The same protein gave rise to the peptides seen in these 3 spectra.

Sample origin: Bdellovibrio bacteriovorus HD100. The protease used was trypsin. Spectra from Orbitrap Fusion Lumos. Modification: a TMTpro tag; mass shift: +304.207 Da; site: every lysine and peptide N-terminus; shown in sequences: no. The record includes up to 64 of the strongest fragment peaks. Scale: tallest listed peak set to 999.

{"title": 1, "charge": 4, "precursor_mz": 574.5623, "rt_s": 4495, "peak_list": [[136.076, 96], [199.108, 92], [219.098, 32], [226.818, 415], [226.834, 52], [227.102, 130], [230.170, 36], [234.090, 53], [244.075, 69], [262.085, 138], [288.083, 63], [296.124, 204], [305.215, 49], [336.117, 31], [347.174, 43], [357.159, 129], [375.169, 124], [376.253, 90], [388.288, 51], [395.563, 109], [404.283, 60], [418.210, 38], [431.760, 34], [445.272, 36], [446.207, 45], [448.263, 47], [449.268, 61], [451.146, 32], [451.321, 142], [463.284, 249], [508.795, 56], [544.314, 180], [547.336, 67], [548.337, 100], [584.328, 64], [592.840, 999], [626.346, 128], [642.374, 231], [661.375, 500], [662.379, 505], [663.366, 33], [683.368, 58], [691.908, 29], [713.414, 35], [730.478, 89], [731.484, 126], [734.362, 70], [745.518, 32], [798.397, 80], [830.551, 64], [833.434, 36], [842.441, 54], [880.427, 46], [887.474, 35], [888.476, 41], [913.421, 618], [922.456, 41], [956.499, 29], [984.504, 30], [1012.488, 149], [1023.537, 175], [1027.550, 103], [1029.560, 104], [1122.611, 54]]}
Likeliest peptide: ASYGDDVVPAFRFDK 99%
What each peak is:
immonium Y: 136.08
int GDD: 288.08
cleaved tag: 305.22
int YGD: 336.12
b1: 376.25
y7(3+): 395.56
b2-H2O: 445.27
int YGDD: 451.15
y1: 451.32
b2: 463.28
y5(2+): 508.80
y6(2+): 544.31
y2-H2O: 548.34
y7-NH3(2+): 584.33
y7(2+): 592.84
b3: 626.35
y8(2+): 642.37
b4: 683.37
y9(2+): 691.91
y3: 713.41
int PAFRFD: 734.36
b5: 798.40
b6: 913.42
b7: 1012.49

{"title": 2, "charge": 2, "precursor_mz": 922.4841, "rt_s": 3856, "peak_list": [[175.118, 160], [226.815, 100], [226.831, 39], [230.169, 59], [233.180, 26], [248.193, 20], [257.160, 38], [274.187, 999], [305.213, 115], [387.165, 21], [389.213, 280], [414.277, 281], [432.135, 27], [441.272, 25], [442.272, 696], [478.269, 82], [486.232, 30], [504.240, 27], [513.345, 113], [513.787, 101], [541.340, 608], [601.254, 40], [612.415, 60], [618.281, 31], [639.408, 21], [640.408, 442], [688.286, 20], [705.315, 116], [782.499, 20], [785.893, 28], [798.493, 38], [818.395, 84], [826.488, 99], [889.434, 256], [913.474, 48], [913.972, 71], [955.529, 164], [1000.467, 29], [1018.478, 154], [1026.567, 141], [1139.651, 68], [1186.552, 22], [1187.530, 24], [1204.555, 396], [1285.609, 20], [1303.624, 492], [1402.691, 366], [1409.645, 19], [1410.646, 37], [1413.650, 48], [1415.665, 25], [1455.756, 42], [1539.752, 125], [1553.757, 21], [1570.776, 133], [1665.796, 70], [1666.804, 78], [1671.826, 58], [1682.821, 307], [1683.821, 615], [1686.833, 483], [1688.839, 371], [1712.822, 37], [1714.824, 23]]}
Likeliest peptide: HVVWEALSNDDVR 99%
What each peak is:
y1: 175.12
y2-NH3: 257.16
y2: 274.19
cleaved tag: 305.21
int WEA: 387.17
y3: 389.21
a1: 414.28
int SNDD: 432.14
b1: 442.27
y4-H2O: 486.23
y4: 504.24
a2: 513.35
b6(2+): 513.79
b2: 541.34
y5-NH3: 601.25
a3: 612.42
y5: 618.28
b3: 640.41
y6-NH3: 688.29
y6: 705.32
b11(2+): 785.89
a4: 798.49
y7: 818.40
b4: 826.49
y8: 889.43
precursor-H2O(2+): 913.47
precursor-NH3(2+): 913.97
b5: 955.53
y9-H2O: 1000.47
y9: 1018.48
b6: 1026.57
b7: 1139.65
y10-H2O: 1186.55
y10-NH3: 1187.53
y10: 1204.56
y11-H2O: 1285.61
y11: 1303.62
y12: 1402.69
b10: 1455.76
b11-NH3: 1553.76
b11: 1570.78

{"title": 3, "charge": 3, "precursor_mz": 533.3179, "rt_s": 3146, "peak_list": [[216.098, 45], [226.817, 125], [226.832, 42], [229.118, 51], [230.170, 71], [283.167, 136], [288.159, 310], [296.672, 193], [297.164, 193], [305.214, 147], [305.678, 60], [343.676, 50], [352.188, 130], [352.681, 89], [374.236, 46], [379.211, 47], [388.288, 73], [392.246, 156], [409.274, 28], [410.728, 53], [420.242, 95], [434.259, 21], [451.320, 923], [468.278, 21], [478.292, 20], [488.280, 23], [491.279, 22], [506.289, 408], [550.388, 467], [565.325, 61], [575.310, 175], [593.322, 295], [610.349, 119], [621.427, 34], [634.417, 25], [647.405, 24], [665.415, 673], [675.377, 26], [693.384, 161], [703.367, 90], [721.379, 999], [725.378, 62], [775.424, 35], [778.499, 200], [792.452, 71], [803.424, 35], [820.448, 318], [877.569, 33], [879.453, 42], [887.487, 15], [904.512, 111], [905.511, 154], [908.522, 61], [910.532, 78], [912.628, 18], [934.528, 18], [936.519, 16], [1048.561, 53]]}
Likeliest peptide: SNSQVIDVK 99%
What each peak is:
int SQ: 216.10
int ID: 229.12
cleaved tag: 305.21
b1: 392.25
y1: 451.32
a2: 478.29
b2-H2O: 488.28
b2: 506.29
y2: 550.39
a3: 565.33
b3-H2O: 575.31
b3: 593.32
y3-H2O: 647.41
y3: 665.42
a4: 693.38
b4-H2O: 703.37
b4: 721.38
y4: 778.50
a5: 792.45
b5-NH3: 803.42
b5: 820.45
y5: 877.57
b7: 1048.56

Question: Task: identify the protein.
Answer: Molybdopterin oxidoreductase, iron-sulfur binding subunit (hmoA, Q6MML9).

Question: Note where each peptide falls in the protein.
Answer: SNSQVIDVK (164-172), HVVWEALSNDDVR (216-228), ASYGDDVVPAFRFDK (233-247).

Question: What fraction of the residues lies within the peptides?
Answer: Residues covered: 37; residues in the protein: 1033; coverage: 4%.